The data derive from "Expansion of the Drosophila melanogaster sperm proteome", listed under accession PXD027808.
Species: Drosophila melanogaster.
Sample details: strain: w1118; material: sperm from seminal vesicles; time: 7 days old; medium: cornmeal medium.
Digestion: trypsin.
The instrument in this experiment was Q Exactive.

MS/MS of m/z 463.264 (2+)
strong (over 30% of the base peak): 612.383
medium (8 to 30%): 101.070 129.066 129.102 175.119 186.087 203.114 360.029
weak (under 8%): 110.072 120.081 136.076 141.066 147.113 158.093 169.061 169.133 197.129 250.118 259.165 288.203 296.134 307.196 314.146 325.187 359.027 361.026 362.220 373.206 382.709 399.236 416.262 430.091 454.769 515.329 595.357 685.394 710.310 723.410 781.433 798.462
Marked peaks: 175.119 y_1; 288.203 y_2; 416.262 y_3; 515.329 y_4; 612.383 y_5; 399.236 y_7++; 129.066 b_2; 186.087 b_3; 314.146 b_4; 595.357 y_5-NH3; 723.410 y_6-NH3; 296.134 b_4-H2O; 101.070 a_2; 158.093 a_3; 169.133 int(PV-CO); 197.129 int(PV); 325.187 int(QPV)
Peptide candidates:
1) GAGQPVQLR [0.99]
Monoisotopic mass: 924.5141 Da
Explained intensity: 64%
Bonds covered: 7 of 8
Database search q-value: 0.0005
From protein: Uncharacterized protein, isoform B (Dmel\CG15824, Q9VPV1)
Location: 527-535
Species: Drosophila melanogaster
Measured neutral mass: 924.513 Da
Order not fixed by the main ion series: G1-A2